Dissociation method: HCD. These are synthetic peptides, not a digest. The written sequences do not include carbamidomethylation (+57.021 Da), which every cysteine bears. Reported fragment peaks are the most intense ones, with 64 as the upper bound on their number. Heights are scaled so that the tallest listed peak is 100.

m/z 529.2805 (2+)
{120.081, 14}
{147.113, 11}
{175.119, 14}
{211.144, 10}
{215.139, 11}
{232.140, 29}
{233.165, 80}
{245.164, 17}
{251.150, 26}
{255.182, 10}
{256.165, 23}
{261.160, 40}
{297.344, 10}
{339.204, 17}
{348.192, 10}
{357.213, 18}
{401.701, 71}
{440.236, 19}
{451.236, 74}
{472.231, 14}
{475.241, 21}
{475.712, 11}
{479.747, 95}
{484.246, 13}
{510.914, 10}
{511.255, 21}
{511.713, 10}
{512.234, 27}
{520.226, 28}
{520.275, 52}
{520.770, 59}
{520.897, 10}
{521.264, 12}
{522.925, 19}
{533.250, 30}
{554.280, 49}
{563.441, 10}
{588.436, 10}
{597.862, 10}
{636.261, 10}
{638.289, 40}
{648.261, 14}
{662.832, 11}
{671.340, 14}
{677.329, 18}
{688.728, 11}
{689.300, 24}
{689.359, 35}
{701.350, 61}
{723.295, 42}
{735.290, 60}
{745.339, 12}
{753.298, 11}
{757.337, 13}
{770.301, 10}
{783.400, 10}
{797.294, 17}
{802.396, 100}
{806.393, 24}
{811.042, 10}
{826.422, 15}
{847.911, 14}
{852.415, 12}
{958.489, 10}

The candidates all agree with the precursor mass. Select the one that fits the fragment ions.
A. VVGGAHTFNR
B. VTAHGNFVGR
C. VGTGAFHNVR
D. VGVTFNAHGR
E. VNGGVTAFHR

Option D. Match counts for b and y ions: 6 for A, 5 for B, 4 for C, 14 for D and 3 for E.

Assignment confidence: very high
Ions assigned:
175.12 y1
232.14 y2
440.24 y4
554.28 y5
701.35 y6
802.40 y7
401.70 y7++
451.24 y8++
958.49 y9
479.75 y9++
256.17 b3
357.21 b4
689.36 b7
826.42 b8
339.20 b4-H2O
520.28 precursor-H2O++
520.77 precursor-NH3++
348.19 internal-VTF
120.08 Imm-F